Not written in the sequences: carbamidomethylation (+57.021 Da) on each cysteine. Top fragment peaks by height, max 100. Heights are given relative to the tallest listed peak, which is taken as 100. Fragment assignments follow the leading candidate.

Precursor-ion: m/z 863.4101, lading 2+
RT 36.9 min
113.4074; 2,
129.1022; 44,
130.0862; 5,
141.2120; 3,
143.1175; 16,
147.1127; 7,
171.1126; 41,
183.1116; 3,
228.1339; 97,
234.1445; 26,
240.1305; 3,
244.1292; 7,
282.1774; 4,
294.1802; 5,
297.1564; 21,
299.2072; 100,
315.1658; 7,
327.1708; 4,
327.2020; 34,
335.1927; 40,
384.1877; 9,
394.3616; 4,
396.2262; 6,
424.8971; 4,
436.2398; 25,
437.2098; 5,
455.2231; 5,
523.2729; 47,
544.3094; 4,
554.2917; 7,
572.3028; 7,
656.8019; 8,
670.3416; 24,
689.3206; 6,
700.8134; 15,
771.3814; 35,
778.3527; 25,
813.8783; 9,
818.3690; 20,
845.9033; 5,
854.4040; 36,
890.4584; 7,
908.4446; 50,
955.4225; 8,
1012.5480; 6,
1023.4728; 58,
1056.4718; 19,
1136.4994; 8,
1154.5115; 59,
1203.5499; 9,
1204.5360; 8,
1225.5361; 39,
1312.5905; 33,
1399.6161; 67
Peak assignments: 129.1022 is y(1)-H2O, 130.0862 is y(1)-NH3, 143.1175 is a(2), 147.1127 is y(1), 171.1126 is b(2), 228.1339 is b(3), 234.1445 is y(2), 244.1292 is int. GVS, 299.2072 is a(4), 315.1658 is int. AGVS, 327.2020 is b(4), 335.1927 is y(3), 396.2262 is b(5)-H2O, 436.2398 is y(4), 523.2729 is y(5), 544.3094 is a(7), 554.2917 is b(7)-H2O, 572.3028 is b(7), 656.8019 is y(12)++, 670.3416 is y(6), 771.3814 is y(7), 778.3527 is y(15)++, 813.8783 is y(16)++, 818.3690 is b(9), 854.4040 is prec-H2O++, 908.4446 is y(8), 955.4225 is b(10), 1023.4728 is y(9), 1056.4718 is b(11), 1136.4994 is y(10)-H2O, 1154.5115 is y(10), 1203.5499 is b(12), 1312.5905 is y(12), 1399.6161 is y(13)
Potential peptides:
1. VAGVSSAMDHTFSTTSK 0.99
Chemical formula: C72H116N20O27S
Monoisotopic mass: 1724.8039 Da
Error: +1.0 ppm
Share of listed intensity explained: 86%
Backbone bonds with an ion: 15 of 16
Source protein: Reticulon-1 (RTN1, Q16799)
Organism: Homo sapiens

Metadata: The material is from Homo sapiens. Fragmentation by HCD.